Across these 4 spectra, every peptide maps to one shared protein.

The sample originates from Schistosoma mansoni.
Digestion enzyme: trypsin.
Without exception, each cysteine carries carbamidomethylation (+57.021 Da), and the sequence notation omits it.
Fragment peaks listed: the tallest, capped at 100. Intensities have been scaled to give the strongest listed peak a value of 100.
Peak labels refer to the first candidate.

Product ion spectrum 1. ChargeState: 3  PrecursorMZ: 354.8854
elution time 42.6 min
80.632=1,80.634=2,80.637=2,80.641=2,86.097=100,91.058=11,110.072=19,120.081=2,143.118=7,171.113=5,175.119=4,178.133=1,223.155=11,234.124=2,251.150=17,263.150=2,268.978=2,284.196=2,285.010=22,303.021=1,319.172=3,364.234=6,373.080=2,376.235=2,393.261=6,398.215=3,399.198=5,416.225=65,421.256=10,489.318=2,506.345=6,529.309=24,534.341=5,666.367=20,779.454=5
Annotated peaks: 86.097 -> immonium L/I | 110.072 -> immonium H | 143.118 -> a2 | 171.113 -> b2 | 175.119 -> y1 | 223.155 -> int LH-CO | 251.150 -> int LH | 284.196 -> b3 | 319.172 -> y3 | 364.234 -> int ILH | 398.215 -> y4-H2O | 399.198 -> y4-NH3 | 416.225 -> y4 | 421.256 -> int GILH | 506.345 -> a5 | 529.309 -> y5 | 534.341 -> b5 | 666.367 -> y6 | 779.454 -> y7
Peptide candidates: {"IGILHIPSGR": 0.99}

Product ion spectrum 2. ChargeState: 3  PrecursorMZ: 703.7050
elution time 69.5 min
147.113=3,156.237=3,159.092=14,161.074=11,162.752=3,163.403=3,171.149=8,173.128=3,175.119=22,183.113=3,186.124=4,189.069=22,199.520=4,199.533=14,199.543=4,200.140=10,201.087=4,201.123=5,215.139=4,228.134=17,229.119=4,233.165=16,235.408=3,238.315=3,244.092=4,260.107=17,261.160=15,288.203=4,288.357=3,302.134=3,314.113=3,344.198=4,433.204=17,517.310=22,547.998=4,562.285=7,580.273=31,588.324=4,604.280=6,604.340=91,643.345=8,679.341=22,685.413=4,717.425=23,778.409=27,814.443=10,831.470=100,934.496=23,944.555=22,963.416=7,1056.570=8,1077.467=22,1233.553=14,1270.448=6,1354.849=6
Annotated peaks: 173.128 -> int IS-CO | 175.119 -> y1 | 183.113 -> int IS-H2O | 200.140 -> int IN-CO | 201.087 -> int AE | 201.123 -> int IS | 215.139 -> int LT | 228.134 -> int IN | 229.119 -> int EV | 233.165 -> a2 | 244.092 -> int NE | 261.160 -> b2 | 288.203 -> y2 | 302.134 -> int TAE | 344.198 -> b3-H2O | 517.310 -> y5 | 562.285 -> b5 | 604.340 -> y6 | 643.345 -> b6-H2O | 717.425 -> y7 | 814.443 -> y8-NH3 | 831.470 -> y8 | 944.555 -> y9 | 1056.570 -> y10-NH3
Peptide candidates: {"FLTAEVFNNEINISGTALR": 0.99}

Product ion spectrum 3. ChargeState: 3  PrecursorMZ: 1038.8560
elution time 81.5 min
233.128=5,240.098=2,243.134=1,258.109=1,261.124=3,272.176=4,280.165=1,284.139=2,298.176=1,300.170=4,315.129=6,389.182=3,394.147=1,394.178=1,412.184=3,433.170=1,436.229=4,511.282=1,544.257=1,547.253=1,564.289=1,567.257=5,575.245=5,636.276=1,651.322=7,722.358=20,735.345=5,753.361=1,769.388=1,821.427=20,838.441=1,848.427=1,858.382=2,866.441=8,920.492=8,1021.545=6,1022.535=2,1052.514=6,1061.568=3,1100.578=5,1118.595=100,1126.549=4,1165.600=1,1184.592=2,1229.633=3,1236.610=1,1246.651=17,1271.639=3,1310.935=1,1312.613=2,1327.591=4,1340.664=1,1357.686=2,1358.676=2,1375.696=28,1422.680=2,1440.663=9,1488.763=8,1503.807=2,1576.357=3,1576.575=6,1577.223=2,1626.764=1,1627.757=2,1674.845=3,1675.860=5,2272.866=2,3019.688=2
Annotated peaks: 233.128 -> int PY-CO | 240.098 -> int EQ-H2O | 243.134 -> int IE | 258.109 -> int EQ | 261.124 -> int PY | 272.176 -> int IW-CO | 280.165 -> int PTV-H2O | 284.139 -> int PW | 298.176 -> int PTV | 300.170 -> int IW | 315.129 -> b3 | 389.182 -> int QPY | 394.178 -> b4-H2O | 412.184 -> b4 | 436.229 -> y4 | 511.282 -> y10^2 | 544.257 -> int PYPW | 547.253 -> a5 | 564.289 -> y5 | 567.257 -> int PWGPE | 575.245 -> b5 | 651.322 -> y6 | 722.358 -> y7 | 821.427 -> y8 | 858.382 -> b7 | 920.492 -> y9 | 1021.545 -> y10 | 1100.578 -> y20^2 | 1118.595 -> y11 | 1229.633 -> y12-NH3 | 1246.651 -> y12 | 1327.591 -> b12 | 1357.686 -> y13-H2O | 1358.676 -> y13-NH3 | 1375.696 -> y13 | 1422.680 -> b13-H2O | 1440.663 -> b13 | 1488.763 -> y14 | 1626.764 -> b14 | 1627.757 -> b14 M+1 | 1674.845 -> y15 | 1675.860 -> y15 M+1
Peptide candidates: {"ADQPYPWGPESVIWIEQPTVVASQGFGR": 0.90}

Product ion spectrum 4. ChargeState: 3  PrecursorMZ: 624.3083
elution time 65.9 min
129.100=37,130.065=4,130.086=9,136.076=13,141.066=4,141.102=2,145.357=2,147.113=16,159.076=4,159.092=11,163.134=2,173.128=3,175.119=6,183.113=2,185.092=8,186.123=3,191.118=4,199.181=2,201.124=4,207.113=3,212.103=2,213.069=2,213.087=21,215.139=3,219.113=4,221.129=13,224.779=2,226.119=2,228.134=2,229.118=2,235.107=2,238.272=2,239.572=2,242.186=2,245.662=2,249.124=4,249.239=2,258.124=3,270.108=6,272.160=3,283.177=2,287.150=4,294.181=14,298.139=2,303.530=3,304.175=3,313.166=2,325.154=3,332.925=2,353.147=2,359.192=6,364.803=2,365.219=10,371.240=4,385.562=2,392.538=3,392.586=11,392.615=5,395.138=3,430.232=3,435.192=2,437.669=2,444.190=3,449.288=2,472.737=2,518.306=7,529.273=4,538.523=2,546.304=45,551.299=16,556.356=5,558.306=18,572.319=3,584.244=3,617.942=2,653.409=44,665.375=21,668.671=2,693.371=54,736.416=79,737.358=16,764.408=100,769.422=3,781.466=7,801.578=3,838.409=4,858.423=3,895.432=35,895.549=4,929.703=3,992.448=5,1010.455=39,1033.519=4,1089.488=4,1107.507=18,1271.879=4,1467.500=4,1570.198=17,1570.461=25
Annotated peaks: 130.086 -> y1-NH3 | 141.066 -> int GT-H2O | 147.113 -> y1 | 159.076 -> int GT | 159.092 -> immonium W | 183.113 -> y3^2 | 185.092 -> int PD-CO | 191.118 -> int FA-CO | 213.087 -> int PD | 219.113 -> int FA | 258.124 -> int WA | 270.108 -> int PDG | 287.150 -> b2-NH3 | 294.181 -> y2 | 304.175 -> b2 | 365.219 -> y3 | 444.190 -> int GEWA | 518.306 -> a4 | 529.273 -> b4-NH3 | 546.304 -> b4 | 551.299 -> y4 | 665.375 -> a5 | 693.371 -> b5 | 736.416 -> a6 | 737.358 -> y6 | 764.408 -> b6 | 838.409 -> y7 | 895.432 -> y8 | 992.448 -> y9-H2O | 1010.455 -> y9 | 1033.519 -> b9 | 1089.488 -> y10-H2O | 1107.507 -> y10
Peptide candidates: {"FRLEFAPDGTGEWAFK": 0.99}

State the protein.
Fascin, putative (C4QKQ7).

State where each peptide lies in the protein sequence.
IGILHIPSGR (16-25), FLTAEVFNNEINISGTALR (26-44), FRLEFAPDGTGEWAFK (91-106), ADQPYPWGPESVIWIEQPTVVASQGFGR (163-190).

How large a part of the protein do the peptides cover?
73 out of 618 residues (12%).